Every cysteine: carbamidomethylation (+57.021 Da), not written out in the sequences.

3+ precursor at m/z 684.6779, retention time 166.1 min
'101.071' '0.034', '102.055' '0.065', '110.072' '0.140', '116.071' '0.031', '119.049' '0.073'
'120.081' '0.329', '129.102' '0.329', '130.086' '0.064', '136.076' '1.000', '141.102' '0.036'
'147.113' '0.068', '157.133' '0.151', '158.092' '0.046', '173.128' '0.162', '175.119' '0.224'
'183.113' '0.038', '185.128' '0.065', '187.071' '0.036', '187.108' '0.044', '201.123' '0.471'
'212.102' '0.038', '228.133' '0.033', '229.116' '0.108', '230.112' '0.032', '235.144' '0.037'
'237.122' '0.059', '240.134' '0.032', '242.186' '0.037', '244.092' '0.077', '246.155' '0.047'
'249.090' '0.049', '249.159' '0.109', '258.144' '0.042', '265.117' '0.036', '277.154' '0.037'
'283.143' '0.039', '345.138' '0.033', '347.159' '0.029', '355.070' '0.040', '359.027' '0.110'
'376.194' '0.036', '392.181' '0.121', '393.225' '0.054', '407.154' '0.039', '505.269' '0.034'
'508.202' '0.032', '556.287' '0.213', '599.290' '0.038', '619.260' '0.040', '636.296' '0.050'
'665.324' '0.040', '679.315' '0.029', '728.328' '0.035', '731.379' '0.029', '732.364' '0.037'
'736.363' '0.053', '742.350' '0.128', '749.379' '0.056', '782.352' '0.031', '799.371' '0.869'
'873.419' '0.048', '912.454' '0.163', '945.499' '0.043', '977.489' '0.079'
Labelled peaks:
102.055 → imm(E)
120.081 → imm(F)
136.076 → imm(Y)
158.092 → y1-NH3
175.119 → y1
187.071 → GE internal
201.123 → a2
228.133 → LGG internal
229.116 → b2
242.186 → LK internal
244.092 → EN internal
246.155 → y2
249.159 → LY-CO internal
277.154 → LY internal
345.138 → TEN internal
376.194 → y3-NH3
392.181 → b3
393.225 → y3
407.154 → ENY internal
505.269 → b4
508.202 → TENY internal
556.287 → y4
742.350 → y6
782.352 → y7-NH3
799.371 → y7
912.454 → y8
977.489 → b8
Top candidate: DLYLKTENYLGGEYFAR, probability 0.90
Theoretical neutral mass: 2051.0000 Da
Mass error: +5.8 ppm
Backbone bonds with an ion: 11 of 16
Source protein: AMP deaminase 3 (AMPD3, Q01432)
Species: Homo sapiens
Neutral mass: 2051.012 Da

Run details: The sample derives from Homo sapiens. The sample: material: fibroblast cells; treatment: interleukin 1-beta; extract: nuclear protein fraction; method: data-dependent LC-MS/MS, Q Exactive, label-free. Proteolysis: trypsin. Method used for fragmentation: HCD.